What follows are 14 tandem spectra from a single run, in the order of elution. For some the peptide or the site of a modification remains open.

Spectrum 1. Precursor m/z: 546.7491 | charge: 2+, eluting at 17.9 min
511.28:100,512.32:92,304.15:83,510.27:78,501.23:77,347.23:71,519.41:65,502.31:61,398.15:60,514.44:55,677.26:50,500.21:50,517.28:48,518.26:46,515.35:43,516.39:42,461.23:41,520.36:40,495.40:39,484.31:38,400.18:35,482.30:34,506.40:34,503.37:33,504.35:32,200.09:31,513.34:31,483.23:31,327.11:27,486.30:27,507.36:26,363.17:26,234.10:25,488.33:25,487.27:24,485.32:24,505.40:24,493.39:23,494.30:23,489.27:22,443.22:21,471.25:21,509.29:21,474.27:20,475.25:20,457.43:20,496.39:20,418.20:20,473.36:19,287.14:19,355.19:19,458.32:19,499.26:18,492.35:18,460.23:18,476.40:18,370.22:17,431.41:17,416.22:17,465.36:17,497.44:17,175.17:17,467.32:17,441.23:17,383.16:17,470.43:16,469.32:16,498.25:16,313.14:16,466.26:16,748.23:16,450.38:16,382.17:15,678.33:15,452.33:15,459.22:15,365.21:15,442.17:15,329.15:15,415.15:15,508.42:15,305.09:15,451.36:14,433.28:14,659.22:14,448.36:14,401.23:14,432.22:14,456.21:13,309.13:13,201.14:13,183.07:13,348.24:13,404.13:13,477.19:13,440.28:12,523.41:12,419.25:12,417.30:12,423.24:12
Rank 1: unidentified

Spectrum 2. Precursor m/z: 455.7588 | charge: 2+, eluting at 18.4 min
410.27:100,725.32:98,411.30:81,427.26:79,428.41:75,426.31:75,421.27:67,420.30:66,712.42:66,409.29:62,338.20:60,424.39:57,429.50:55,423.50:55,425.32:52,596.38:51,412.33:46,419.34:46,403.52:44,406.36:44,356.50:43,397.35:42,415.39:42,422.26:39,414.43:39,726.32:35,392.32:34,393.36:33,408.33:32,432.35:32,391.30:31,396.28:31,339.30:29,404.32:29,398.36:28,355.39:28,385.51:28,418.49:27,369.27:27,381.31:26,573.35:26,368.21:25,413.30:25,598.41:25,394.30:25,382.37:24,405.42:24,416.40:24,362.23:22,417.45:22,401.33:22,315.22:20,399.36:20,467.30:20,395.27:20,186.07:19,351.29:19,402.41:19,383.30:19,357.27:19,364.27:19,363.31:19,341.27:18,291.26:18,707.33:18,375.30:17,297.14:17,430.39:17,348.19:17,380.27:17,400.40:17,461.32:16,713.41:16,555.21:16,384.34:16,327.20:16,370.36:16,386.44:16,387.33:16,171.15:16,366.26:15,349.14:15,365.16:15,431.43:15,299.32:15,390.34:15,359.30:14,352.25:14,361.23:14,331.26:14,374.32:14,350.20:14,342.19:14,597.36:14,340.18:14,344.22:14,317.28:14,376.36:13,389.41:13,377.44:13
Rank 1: VVNHVASGK - 0.90
Labelled peaks: 171.15 [a2] | 291.26 [y3] | 362.23 [y4] | 406.36 [y8²⁺] | 461.32 [y5] | 598.41 [y6] | 707.33 [b7] | 712.42 [y7] | 713.41 [y7 13C]

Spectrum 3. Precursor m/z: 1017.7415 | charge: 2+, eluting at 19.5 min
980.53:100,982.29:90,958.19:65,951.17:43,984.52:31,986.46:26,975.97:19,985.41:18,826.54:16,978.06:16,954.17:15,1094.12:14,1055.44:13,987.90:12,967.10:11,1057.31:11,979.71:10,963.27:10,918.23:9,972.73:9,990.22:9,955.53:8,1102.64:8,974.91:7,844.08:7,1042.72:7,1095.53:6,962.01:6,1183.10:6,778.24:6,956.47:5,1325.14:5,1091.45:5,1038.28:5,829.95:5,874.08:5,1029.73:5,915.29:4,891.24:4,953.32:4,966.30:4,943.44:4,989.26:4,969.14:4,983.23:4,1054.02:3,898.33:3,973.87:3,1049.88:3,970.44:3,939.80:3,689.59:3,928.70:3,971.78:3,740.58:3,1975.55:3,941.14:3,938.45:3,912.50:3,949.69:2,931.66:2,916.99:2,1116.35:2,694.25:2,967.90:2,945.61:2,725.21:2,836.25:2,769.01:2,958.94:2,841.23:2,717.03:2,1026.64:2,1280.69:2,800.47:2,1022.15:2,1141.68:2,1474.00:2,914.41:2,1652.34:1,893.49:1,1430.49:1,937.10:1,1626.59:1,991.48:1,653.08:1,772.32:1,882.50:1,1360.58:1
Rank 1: none found

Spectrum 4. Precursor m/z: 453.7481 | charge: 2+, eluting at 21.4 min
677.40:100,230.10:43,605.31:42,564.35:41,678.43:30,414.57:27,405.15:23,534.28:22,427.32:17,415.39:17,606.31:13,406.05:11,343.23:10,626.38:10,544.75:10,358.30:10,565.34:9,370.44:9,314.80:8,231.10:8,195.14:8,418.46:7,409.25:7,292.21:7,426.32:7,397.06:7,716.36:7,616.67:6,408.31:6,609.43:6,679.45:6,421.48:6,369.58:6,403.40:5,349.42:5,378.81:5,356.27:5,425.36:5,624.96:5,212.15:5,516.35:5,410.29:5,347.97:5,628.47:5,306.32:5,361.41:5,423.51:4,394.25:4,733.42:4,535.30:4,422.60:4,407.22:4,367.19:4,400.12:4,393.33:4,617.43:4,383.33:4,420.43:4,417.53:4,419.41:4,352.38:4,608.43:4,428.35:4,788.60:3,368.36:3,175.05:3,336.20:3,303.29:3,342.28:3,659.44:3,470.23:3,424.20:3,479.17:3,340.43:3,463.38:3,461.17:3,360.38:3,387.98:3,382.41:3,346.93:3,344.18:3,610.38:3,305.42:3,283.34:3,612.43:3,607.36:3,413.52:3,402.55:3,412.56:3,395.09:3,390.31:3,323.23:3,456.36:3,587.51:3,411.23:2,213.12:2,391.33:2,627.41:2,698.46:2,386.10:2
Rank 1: TQITNTTK - 0.85
Labelled peaks: 212.15 [b2-H2O] | 230.10 [b2] | 343.23 [b3] | 427.32 [b4-NH3] | 428.35 [b4-NH3 13C] | 564.35 [y5] | 565.34 [y5 13C] | 677.40 [y6] | 678.43 [y6 13C]

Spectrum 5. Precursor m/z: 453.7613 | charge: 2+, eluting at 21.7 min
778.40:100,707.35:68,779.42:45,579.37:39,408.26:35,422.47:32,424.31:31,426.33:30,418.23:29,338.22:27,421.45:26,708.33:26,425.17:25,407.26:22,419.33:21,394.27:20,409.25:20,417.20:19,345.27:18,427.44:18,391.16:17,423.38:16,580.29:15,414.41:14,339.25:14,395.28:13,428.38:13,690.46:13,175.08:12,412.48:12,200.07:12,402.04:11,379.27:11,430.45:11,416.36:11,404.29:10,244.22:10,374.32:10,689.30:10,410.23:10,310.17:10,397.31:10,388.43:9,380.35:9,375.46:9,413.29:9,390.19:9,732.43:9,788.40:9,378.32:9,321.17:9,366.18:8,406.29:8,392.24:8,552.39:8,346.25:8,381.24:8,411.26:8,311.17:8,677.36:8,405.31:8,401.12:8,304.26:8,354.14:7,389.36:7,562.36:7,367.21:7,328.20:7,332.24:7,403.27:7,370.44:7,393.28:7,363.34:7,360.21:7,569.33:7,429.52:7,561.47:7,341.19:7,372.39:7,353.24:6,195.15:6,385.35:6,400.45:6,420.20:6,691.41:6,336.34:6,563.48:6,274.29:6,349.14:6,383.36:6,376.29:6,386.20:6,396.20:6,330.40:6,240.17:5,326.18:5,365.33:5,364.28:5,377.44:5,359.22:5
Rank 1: KAQQLYR - 0.60
Labelled peaks: 175.08 [y1] | 200.07 [b2] | 310.17 [b3-H2O] | 321.17 [y2-NH3] | 328.20 [b3] | 338.22 [y2] | 552.39 [b5-NH3] | 569.33 [b5] | 579.37 [y4] | 580.29 [y4 13C] | 707.35 [y5] | 708.33 [y5 13C] | 732.43 [b6] | 778.40 [y6] | 779.42 [y6 13C]

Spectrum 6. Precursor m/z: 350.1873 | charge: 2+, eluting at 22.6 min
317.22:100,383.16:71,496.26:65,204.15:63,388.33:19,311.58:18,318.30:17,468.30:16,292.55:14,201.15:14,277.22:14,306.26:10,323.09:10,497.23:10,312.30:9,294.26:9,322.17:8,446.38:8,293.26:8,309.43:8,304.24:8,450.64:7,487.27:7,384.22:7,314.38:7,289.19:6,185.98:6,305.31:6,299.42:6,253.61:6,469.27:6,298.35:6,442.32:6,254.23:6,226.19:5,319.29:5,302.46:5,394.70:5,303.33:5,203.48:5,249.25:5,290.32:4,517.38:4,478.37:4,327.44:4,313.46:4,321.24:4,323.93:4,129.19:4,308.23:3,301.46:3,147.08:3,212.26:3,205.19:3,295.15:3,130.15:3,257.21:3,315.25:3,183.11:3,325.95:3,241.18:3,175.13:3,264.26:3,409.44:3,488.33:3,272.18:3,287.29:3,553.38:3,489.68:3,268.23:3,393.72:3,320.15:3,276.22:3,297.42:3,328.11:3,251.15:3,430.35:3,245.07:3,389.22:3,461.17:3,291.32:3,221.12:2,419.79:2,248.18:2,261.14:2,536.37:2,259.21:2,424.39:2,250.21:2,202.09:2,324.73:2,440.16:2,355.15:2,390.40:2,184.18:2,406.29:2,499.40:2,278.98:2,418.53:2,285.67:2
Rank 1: [-17.0265]-QSISPGK - 0.50
Labelled peaks: 204.15 [y2] | 294.26 [b3-H2O] | 312.30 [b3] | 388.33 [y4] | 389.22 [y4 13C] | 468.30 [a5] | 496.26 [b5] | 497.23 [b5 13C] | 553.38 [b6]

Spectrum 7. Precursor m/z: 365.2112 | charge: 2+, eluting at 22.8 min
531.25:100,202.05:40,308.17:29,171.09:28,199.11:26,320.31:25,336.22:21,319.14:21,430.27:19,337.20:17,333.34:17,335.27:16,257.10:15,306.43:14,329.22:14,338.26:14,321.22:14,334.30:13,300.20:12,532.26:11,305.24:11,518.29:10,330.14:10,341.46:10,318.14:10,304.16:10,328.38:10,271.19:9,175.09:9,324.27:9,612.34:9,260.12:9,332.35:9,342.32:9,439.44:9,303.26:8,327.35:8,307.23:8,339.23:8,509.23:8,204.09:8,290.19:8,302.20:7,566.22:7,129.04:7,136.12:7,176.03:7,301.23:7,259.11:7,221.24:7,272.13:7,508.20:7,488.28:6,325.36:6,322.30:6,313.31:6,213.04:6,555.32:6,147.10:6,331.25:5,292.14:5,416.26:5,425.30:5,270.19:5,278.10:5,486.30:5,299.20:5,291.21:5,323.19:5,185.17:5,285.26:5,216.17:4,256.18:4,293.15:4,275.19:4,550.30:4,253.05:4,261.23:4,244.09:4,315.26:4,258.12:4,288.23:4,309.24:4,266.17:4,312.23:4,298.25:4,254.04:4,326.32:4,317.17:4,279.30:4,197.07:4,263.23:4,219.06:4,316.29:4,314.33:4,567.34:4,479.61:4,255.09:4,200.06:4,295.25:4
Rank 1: VVTPEGK - 0.90
Labelled peaks: 147.10 [y1] | 171.09 [a2] | 199.11 [b2] | 204.09 [y2] | 300.20 [b3] | 430.27 [y4] | 531.25 [y5] | 532.26 [y5 13C] | 612.34 [y6-H2O]

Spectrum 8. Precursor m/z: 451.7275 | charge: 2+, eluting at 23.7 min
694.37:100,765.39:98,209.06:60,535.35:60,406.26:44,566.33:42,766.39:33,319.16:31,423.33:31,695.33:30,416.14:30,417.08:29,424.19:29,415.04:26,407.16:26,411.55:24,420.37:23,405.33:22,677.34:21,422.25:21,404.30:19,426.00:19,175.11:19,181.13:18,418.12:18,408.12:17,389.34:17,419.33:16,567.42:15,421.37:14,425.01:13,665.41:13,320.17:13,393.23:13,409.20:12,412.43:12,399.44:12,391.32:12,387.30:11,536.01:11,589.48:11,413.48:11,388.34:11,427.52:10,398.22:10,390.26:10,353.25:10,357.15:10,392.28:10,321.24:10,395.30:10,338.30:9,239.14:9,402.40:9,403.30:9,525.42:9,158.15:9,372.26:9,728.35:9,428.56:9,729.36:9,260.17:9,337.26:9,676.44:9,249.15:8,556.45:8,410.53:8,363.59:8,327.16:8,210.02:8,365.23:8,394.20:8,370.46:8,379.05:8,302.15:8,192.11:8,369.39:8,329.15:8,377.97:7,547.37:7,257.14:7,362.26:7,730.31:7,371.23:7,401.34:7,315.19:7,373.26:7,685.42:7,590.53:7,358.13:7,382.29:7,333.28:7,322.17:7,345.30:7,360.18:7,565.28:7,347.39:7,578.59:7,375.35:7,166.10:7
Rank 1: HAQDLYR - 0.55
Labelled peaks: 175.11 [y1] | 181.13 [a2] | 209.06 [b2] | 319.16 [b3-H2O] | 337.26 [b3] | 338.30 [y2] | 565.28 [b5] | 566.33 [y4] | 567.42 [y4 13C] | 677.34 [y5-NH3] | 694.37 [y5] | 695.33 [y5 13C] | 728.35 [b6] | 765.39 [y6] | 766.39 [y6 13C]

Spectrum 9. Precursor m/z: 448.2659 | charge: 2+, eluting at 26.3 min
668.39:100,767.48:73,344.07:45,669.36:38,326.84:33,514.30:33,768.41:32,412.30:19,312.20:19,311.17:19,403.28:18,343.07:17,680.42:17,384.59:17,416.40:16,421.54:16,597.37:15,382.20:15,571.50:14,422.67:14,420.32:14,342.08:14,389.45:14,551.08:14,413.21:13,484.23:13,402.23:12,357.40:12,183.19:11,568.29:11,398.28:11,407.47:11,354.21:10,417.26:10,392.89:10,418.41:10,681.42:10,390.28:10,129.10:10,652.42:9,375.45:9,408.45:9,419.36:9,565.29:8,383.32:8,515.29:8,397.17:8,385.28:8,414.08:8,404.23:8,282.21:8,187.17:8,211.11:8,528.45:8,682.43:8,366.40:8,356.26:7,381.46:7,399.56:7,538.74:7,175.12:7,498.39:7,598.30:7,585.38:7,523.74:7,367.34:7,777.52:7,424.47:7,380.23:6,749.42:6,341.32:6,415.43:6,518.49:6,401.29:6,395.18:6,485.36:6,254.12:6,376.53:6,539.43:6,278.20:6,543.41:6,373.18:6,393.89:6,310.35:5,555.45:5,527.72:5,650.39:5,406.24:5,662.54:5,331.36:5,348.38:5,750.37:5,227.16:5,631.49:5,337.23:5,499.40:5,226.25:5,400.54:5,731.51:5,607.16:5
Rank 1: KVALSSYK - 0.99
Labelled peaks: 129.10 [y1-H2O] | 211.11 [b2-NH3] | 282.21 [b3-NH3] | 310.35 [y2] | 380.23 [y3-NH3] | 397.17 [y3] | 412.30 [b4] | 484.23 [y4] | 568.29 [b6-H2O] | 597.37 [y5] | 598.30 [y5 13C] | 650.39 [y6-H2O] | 668.39 [y6] | 669.36 [y6 13C] | 731.51 [b7-H2O] | 767.48 [y7] | 768.41 [y7 13C]

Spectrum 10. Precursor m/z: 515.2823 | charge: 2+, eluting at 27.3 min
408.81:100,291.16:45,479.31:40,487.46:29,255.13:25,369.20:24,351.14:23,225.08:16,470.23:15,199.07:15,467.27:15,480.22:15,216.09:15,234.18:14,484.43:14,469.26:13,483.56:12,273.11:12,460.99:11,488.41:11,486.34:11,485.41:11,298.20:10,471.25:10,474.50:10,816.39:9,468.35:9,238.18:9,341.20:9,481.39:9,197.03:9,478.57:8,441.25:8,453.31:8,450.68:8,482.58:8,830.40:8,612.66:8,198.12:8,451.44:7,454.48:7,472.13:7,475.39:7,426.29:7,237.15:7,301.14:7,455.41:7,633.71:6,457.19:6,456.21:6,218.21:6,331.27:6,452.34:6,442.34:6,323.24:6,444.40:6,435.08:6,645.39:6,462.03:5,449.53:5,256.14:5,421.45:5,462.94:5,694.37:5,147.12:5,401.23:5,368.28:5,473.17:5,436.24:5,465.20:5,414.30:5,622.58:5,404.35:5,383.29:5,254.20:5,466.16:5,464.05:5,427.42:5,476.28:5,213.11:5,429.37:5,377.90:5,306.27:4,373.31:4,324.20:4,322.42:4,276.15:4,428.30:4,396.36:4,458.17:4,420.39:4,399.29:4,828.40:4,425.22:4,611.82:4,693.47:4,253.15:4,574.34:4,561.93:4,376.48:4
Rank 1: SPPSSLVQSK - 0.55
Labelled peaks: 147.12 [y1] | 216.09 [y2-H2O] | 234.18 [y2] | 254.20 [a3] | 341.20 [a4] | 351.14 [b4-H2O] | 369.20 [b4] | 574.34 [y5]

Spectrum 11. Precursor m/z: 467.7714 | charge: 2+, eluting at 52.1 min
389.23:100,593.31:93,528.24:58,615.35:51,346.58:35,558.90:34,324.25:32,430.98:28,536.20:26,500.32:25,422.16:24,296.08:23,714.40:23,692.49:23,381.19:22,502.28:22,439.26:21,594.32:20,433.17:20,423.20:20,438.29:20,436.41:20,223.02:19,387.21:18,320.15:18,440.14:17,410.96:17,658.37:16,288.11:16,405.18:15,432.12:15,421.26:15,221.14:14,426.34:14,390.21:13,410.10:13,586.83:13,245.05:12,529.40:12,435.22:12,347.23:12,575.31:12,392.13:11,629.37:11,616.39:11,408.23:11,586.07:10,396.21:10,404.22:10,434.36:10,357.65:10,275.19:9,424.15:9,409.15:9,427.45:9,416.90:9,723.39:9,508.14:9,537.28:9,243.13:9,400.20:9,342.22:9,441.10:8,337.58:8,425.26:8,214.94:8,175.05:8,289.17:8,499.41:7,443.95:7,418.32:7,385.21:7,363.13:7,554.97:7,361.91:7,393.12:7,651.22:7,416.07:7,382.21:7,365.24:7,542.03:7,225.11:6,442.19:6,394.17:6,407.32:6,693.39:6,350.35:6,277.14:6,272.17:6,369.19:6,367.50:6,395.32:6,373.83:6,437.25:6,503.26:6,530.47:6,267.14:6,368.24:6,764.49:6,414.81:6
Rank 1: ELVGFTIR - 0.90
Labelled peaks: 175.05 [y1] | 225.11 [b2-H2O] | 243.13 [b2] | 288.11 [y2] | 324.25 [b3-H2O] | 342.22 [b3] | 346.58 [y6²⁺] | 381.19 [b4-H2O] | 382.21 [b4-H2O 13C] | 389.23 [y3] | 390.21 [y3 13C] | 528.24 [b5-H2O] | 529.40 [b5-H2O 13C] | 536.20 [y4] | 537.28 [y4 13C] | 593.31 [y5] | 594.32 [y5 13C] | 629.37 [b6-H2O] | 692.49 [y6] | 693.39 [y6 13C]

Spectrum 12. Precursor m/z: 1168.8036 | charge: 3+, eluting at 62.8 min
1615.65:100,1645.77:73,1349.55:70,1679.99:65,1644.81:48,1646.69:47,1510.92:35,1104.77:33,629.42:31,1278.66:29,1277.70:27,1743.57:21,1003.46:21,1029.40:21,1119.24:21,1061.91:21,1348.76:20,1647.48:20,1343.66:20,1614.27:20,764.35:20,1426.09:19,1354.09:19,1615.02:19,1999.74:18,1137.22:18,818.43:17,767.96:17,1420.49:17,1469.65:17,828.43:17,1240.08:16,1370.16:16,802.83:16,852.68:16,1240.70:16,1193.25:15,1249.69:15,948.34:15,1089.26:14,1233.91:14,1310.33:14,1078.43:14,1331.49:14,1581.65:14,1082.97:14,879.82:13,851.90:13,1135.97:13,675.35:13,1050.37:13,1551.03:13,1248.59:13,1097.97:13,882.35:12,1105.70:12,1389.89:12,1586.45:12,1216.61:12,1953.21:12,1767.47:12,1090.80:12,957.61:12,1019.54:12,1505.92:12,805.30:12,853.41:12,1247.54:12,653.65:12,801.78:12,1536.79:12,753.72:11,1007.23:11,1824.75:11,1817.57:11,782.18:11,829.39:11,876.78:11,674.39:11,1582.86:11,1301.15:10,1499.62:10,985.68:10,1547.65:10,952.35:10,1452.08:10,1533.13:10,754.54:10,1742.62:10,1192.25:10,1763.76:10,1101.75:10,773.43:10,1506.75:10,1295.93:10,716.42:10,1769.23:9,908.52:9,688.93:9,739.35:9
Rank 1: unknown

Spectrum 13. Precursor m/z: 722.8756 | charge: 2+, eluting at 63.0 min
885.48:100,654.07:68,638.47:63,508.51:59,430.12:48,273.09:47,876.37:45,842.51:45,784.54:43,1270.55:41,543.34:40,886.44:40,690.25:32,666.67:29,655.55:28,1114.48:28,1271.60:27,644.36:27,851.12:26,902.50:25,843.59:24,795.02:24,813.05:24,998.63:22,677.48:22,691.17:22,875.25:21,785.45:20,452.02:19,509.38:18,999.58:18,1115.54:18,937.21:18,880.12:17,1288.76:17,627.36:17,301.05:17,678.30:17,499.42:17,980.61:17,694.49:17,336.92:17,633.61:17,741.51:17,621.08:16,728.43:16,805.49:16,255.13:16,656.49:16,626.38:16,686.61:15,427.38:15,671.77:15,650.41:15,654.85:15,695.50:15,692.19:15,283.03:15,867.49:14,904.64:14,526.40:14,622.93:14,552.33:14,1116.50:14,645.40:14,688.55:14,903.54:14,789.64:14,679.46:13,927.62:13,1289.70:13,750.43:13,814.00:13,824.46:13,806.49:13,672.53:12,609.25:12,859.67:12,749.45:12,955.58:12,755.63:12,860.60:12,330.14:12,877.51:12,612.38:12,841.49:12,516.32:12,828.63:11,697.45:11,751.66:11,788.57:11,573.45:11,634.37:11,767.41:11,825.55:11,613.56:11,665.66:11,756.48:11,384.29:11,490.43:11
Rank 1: unknown

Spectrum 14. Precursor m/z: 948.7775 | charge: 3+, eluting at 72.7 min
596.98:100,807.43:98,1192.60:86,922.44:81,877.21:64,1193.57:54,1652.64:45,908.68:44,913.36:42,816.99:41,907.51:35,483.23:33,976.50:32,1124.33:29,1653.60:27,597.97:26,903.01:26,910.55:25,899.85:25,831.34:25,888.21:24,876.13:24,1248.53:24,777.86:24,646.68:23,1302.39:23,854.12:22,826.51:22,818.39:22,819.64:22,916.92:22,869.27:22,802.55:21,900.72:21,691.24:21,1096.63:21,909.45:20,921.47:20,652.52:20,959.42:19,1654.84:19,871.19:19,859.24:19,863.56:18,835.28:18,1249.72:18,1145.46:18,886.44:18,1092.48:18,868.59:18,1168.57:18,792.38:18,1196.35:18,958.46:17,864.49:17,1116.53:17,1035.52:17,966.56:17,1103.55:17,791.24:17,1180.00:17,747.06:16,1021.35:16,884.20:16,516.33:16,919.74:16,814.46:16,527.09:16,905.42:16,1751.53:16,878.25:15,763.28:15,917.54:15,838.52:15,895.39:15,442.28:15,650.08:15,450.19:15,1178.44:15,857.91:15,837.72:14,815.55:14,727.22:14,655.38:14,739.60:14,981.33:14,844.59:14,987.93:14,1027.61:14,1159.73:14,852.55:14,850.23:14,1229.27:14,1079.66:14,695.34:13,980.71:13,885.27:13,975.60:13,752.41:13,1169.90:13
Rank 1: no reliable match

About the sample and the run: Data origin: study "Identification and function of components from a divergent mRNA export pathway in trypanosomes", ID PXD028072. Sample species: Trypanosoma cruzi Dm28c. Conditions of this sample: strain: Dm28c; genotype: wild type. Protein digestion was performed with trypsin. Note that the instrument was LTQ Orbitrap XL ETD. The fragment scans are low resolution (about ±0.5 m/z).